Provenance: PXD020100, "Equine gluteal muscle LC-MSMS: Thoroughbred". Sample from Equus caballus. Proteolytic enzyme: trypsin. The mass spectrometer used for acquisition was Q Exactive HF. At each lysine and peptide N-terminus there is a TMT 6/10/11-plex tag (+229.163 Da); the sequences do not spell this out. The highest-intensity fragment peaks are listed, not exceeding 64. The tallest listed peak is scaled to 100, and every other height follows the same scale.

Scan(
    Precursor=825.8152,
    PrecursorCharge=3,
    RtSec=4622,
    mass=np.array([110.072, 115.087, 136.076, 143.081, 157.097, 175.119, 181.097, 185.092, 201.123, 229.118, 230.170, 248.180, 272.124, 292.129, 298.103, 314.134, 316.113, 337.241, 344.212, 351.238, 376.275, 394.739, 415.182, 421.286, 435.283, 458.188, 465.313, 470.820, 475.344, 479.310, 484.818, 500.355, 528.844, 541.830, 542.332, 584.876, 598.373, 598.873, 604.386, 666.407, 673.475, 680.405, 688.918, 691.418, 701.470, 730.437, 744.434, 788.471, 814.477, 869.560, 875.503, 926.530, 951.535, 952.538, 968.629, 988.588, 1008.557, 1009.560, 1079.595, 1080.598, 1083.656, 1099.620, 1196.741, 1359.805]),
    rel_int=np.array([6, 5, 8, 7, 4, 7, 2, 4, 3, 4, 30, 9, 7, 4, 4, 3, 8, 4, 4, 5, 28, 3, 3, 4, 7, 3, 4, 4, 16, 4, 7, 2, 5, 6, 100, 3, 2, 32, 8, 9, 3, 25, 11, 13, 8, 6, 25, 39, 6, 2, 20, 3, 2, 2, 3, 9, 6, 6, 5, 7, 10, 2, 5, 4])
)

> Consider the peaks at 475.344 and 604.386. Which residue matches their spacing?
Peak-to-peak difference 129.042; matches glutamate (E), residue mass 129.043.

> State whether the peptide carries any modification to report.
No, there is none to report.

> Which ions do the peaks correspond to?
{"376.275": "y1 +K", "475.344": "y2 +V", "604.386": "y3 +E", "691.418": "y4 +S", "788.471": "y5 +P", "394.739": "y5^2+", "875.503": "y6 +S", "988.588": "y7 +L", "344.212": "b1 +N", "701.470": "b2 +K", "351.238": "b2^2+", "869.560": "b4 +PA", "435.283": "b4^2+", "968.629": "b5 +V", "484.818": "b5^2+", "1083.656": "b6 +D", "542.332": "b6^2+", "1196.741": "b7 +L", "598.873": "b7^2+", "1359.805": "b8 +Y", "680.405": "b8^2+", "744.434": "b9^2+ +Q", "1099.620": "y8-NH3", "673.475": "a2", "157.097": "int. SP-CO", "185.092": "int. SP", "201.123": "int. LS", "229.118": "int. DL", "272.124": "int. SPS", "292.129": "int. YQ", "314.134": "int. PSE", "136.076": "imm(Y)", "230.170": "whole tag"}

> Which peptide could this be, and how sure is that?
1. NKPAVDLYQLSPSEVK, 0.99

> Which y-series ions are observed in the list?
y1, y2, y3, y4, y5, y6 and y7.

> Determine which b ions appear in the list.
b1, b2, b4, b5, b6, b7, b8 and b9.

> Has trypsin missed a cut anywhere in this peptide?
It has none.